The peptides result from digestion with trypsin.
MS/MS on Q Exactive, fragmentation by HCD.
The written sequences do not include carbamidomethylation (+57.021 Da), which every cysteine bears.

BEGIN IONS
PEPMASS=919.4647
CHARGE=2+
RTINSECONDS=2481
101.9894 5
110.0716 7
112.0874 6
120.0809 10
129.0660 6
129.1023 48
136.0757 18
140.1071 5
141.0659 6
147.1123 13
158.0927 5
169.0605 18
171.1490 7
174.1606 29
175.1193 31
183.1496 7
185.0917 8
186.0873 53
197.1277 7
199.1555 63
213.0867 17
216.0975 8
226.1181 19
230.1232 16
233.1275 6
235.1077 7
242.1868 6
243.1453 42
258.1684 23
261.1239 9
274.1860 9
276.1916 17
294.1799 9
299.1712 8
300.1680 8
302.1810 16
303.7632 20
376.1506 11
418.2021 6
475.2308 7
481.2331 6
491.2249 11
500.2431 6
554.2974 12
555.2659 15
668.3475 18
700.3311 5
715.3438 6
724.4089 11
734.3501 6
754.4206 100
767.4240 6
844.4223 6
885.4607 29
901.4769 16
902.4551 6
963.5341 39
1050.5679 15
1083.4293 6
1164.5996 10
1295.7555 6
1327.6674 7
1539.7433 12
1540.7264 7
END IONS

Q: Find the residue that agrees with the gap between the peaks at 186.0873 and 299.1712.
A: The observed gap, 113.0839, agrees with the residue mass of leucine or isoleucine (L/I), 113.0841.

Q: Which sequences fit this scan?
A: GQLPDYNSPVVLHNER (near certain)

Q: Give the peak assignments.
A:
186.0873: b2
963.5341: y8
175.1193: y1
668.3475: y5
136.0757: immonium Y
169.0605: b2-NH3
1050.5679: y9
555.2659: y4
1539.7433: y13
376.1506: internal-PDY
1164.5996: y10
299.1712: b3
1327.6674: y11
110.0716: immonium H
112.0874: immonium R-NH3
767.4240: y6
418.2021: y3
158.0927: a2

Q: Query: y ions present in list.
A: y1, y3, y4, y5, y6, y8, y9, y10, y11 and y13.